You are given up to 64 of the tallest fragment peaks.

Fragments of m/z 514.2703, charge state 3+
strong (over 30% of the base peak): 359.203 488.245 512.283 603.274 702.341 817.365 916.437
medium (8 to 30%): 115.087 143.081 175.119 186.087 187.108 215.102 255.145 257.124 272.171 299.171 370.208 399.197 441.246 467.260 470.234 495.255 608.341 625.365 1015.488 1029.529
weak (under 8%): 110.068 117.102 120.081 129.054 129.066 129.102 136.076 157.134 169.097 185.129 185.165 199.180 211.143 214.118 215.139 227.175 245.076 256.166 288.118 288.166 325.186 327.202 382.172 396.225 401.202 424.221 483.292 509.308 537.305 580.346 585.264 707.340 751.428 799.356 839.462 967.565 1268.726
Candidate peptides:
1) AAAGQLLVDVDESPR - 0.99
Modifications: none
Molecular formula: C65H109N19O24
Error: -0.1 ppm
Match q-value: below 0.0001
Source protein: Vacuolar protein sorting-associated protein (SMACR_09548, A0A8S8ZY54)
Location: 2244-2258
Species: Sordaria macrospora
Neutral mass: 1539.789 Da
Stretches of unproven order: G4-Q5
What each peak is:
175.119,y1
272.171,y2
359.203,y3
488.245,y4
603.274,y5
702.341,y6
817.365,y7
916.437,y8
1029.529,y9
143.081,b2
214.118,b3
399.197,b5
512.283,b6
625.365,b7
839.462,b9
255.145,y2-17
470.234,y4-18
585.264,y5-18
799.356,y7-18
382.172,b5-17
495.255,b6-17
608.341,b7-17
115.087,a2
129.066,int. AG
186.087,int. GQ
187.108,int. VD-28
199.180,int. LL-28
215.102,int. VD
227.175,int. LL
245.076,int. DE
257.124,int. AGQ
299.171,int. GQL
370.208,int. AGQL

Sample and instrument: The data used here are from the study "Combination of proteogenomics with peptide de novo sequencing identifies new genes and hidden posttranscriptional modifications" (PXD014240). The sample is from Sordaria macrospora. Recorded for this sample: strain: R19027 (wild type); genotype: wild type; genome: PRJNA391581; material: mycelium; time: 7 days; medium: BMM liquid medium; method: trypsin digestion, pH 8. Digestion enzyme: trypsin.